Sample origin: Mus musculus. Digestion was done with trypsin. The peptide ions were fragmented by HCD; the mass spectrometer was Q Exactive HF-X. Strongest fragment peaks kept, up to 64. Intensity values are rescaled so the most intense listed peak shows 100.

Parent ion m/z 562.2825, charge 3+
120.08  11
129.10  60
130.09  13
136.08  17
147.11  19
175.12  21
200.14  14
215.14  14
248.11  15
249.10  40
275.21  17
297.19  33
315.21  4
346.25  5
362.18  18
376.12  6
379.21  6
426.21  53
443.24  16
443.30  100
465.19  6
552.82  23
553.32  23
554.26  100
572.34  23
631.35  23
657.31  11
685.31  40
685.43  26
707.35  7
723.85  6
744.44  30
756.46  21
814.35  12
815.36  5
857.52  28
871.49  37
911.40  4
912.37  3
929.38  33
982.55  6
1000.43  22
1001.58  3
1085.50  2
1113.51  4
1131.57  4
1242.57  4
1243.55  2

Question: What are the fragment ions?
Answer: 147.11 y1 +K | 275.21 y2 +K | 346.25 y3 +A | 443.30 y4 +P | 572.34 y5 +E | 685.43 y6 +L | 756.46 y7 +A | 871.49 y8 +D | 1131.57 y10 +ME | 426.21 b4 | 554.26 b5 +Q | 685.31 b6 +M | 814.35 b7 +E | 929.38 b8 +D | 465.19 b8++ | 1113.51 b10 +AL | 129.10 y1-H2O | 130.09 y1-NH3 | 200.14 internal AK | 297.19 internal PAK | 376.12 internal MED

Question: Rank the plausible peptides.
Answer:
  RGPDQMEDALEPAKK	99%

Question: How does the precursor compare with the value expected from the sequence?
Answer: Theoretical m/z = 562.2823, thus error = +0.4 ppm.